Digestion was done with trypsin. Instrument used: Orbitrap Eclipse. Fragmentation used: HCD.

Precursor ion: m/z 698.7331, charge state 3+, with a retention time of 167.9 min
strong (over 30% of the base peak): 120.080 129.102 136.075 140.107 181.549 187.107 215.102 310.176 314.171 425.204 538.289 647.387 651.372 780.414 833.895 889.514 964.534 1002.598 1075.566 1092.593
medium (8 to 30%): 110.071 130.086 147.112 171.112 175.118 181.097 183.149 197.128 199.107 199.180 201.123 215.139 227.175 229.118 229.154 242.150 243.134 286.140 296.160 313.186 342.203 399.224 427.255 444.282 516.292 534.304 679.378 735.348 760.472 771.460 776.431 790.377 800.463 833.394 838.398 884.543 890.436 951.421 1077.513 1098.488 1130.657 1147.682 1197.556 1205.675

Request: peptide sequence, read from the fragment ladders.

A neutral mass of 2093.177 Da follows from the precursor at m/z 698.7331 with charge 3+.

y ladder from the C-terminus, baseline water + proton = 19.018:
y1 147.112: +128.094 = K
y2 310.176: +163.064 = Y
y3 425.204: +115.028 = D
y4 538.289: +113.085 = L/I
y5 651.372: +113.083 = L/I
y6 780.414: +129.042 = E
y ion 964.534: +184.120 = a gap consistent with A + L/I
y ion 1092.593: +128.059 = Q
y ion 1205.675: +113.082 = L/I
Last y ion to MH+: 888.51 = a stretch of undetermined residues

With a proton (1.007) as the starting point, the b ladder from the N-terminus reads:
b ion 534.304: +533.297 = a stretch of undetermined residues
b ion 647.387: +113.083 = L/I
b ion 760.472: +113.085 = L/I
b ion 889.514: +129.042 = E
b ion 1002.598: +113.084 = L/I
b ion 1130.657: +128.059 = Q

So far the sequence reads (533.297 Da)LLELQ(184.120 Da)ELLDYK, with masses in place of the unread parts. Read L as L or I.

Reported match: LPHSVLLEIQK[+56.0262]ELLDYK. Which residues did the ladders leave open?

533.297: LPHSV, 533.296 by calculation
184.120: K[+56.0262], 184.121 by calculation
Calculated mass 2093.177 Da; observed 2093.177 Da.

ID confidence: 90%
Peak labels: imm(H) = 110.071 | y1-H2O = 129.102 | y1-NH3 = 130.086 | imm(Y) = 136.075 | y1 = 147.112 | a2 = 183.149 | internal-SV = 187.107 | internal-LL-CO = 199.180 | internal-LD-CO = 201.123 | internal-LE-CO = 215.139 | internal-LL = 227.175 | internal-LD = 229.118 | internal-IQ = 242.150 | internal-LE = 243.134 | internal-K[+56.0262]E-H2O = 296.160 | y2 = 310.176 | internal-QK[+56.0262] = 313.186 | internal-K[+56.0262]E = 314.171 | internal-LLD = 342.203 | y3 = 425.204 | internal-K[+56.0262]EL = 427.255 | b5-H2O = 516.292 | b5 = 534.304 | y4 = 538.289 | b6 = 647.387 | y5 = 651.372 | b7 = 760.472 | y6 = 780.414 | b8 = 889.514 | y7 = 964.534 | b9 = 1002.598 | y8-NH3 = 1075.566 | y8 = 1092.593 | b10 = 1130.657 | y9 = 1205.675